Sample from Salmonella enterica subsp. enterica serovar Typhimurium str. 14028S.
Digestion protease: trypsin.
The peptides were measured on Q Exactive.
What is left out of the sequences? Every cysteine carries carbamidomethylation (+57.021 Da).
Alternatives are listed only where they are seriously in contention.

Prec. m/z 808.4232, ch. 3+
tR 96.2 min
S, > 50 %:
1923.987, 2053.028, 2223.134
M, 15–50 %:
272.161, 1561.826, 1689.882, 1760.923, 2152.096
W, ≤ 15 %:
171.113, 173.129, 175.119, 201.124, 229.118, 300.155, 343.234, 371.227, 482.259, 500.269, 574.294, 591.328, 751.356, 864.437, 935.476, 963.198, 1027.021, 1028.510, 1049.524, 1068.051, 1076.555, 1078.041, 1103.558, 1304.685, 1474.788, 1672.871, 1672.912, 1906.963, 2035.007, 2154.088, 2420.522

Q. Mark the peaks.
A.
y1 +R	175.119
y5	591.328
y6 +C	751.356
y7 +I	864.437
y8 +A	935.476
y9 +N	1049.524
y11 +RV	1304.685
y13 +GI	1474.788
y14 +S	1561.826
y15 +Q	1689.882
y16 +A	1760.923
y17 +Y	1923.987
y18 +E	2053.028
y18²⁺	1027.021
y19 +V	2152.096
y19²⁺	1076.555
y20 +A	2223.134
b2 +SL	201.124
b3 +A	272.161
b4 +V	371.227
b5 +E	500.269
b16	1672.912
y5-NH3	574.294
y15-NH3	1672.871
y17-NH3	1906.963
y18-H2O	2035.007
y19-NH3²⁺	1068.051
y20-NH3²⁺	1103.558
b5-H2O	482.259
a2	173.129
a4	343.234
internal AV	171.113
internal VE	229.118
internal AVE	300.155

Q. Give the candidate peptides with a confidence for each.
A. SLAVEYAQSGIRVNAICPGYVR
Confidence: 99%

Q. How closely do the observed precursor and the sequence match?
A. Referenced to the computed m/z of 808.4215, the error is +2.1 ppm.

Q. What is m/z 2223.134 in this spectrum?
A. The signal at m/z 2223.134 is annotated y20: the last 20 residues (AVEYAQSGIRVNAICPGYVR), charge 1+.